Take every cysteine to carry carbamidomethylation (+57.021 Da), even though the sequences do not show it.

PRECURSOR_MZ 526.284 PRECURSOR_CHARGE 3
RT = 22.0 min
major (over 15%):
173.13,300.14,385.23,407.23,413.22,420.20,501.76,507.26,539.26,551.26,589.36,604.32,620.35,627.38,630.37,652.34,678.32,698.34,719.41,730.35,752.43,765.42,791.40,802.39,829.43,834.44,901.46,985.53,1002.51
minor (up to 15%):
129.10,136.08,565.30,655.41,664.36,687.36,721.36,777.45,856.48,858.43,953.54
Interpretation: TAQSGLGTAAVIVM(+15.99)NK - possible
Observed mass: 1575.830 Da
Assignments:
129.10 → y1-H2O
507.26 → y4
620.35 → y5
655.41 → y6-CH4SO
698.34 → b8-H2O
719.41 → y6
858.43 → b10

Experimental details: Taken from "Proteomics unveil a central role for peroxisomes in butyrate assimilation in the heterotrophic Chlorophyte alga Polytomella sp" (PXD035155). Biological source: Polytomella sp. SAG 198.80. The study asks which metabolic pathways let the non-photosynthetic green alga Polytomella sp. assimilate butyrate, a volatile fatty acid found in dark fermentation effluents. Cells were grown on acetate or butyrate at 1 gC/L, sampled in exponential phase and compared by label-free quantitative proteomics, with three biological replicates per carbon source. Sample details: strain: SAG 198.80; material: cells; medium: HBP medium with butyrate (1 gC/L); time: exponential growth phase. Protease: trypsin. The mass spectrometer was Q Exactive HF.